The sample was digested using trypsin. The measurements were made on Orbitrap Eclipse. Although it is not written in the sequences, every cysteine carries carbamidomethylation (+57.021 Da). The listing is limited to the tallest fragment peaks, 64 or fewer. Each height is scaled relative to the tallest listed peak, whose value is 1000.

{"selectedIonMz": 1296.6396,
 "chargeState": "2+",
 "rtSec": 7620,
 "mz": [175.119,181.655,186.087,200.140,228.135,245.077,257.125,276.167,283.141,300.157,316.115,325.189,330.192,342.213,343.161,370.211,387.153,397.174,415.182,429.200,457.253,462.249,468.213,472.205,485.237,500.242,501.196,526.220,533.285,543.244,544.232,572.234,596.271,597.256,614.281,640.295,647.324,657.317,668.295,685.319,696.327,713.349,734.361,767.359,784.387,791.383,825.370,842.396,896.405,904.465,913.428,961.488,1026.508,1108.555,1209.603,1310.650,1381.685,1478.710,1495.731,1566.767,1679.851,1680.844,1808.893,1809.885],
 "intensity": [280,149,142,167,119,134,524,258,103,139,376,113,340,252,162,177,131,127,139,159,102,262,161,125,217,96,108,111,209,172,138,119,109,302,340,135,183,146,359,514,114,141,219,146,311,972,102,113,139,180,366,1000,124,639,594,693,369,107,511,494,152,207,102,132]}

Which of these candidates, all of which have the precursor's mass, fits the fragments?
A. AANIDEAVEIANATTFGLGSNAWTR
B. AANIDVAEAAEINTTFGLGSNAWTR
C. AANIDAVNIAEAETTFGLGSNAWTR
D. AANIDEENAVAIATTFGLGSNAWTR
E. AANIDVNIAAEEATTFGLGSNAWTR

Answer: A (AANIDEAVEIANATTFGLGSNAWTR). b and y ion matches: 25 for A, 17 for B, 15 for C, 17 for D and 16 for E.

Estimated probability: 0.99
Fragment matches:
mz,ion
175.119,y1
276.167,y2
462.249,y3
533.285,y4
647.324,y5
734.361,y6
791.383,y7
904.465,y8
961.488,y9
1108.555,y10
1209.603,y11
1310.650,y12
1381.685,y13
1495.731,y14
1566.767,y15
1679.851,y16
1808.893,y17
257.125,b3
370.211,b4
485.237,b5
614.281,b6
685.319,b7
784.387,b8
913.428,b9
1026.508,b10
1478.710,y14-NH3
468.213,b5-NH3
596.271,b6-H2O
597.256,b6-NH3
668.295,b7-NH3
767.359,b8-NH3
896.405,b9-NH3
342.213,a4
657.317,a7
186.087,int(AN)
200.140,int(NI-CO)
228.135,int(NI)
245.077,int(DE)
300.157,int(EAV)
316.115,int(DEA)
343.161,int(NID)
415.182,int(DEAV)
429.200,int(IDEA)
472.205,int(NIDE)
1680.844,y16 M+1
1809.885,y17 M+1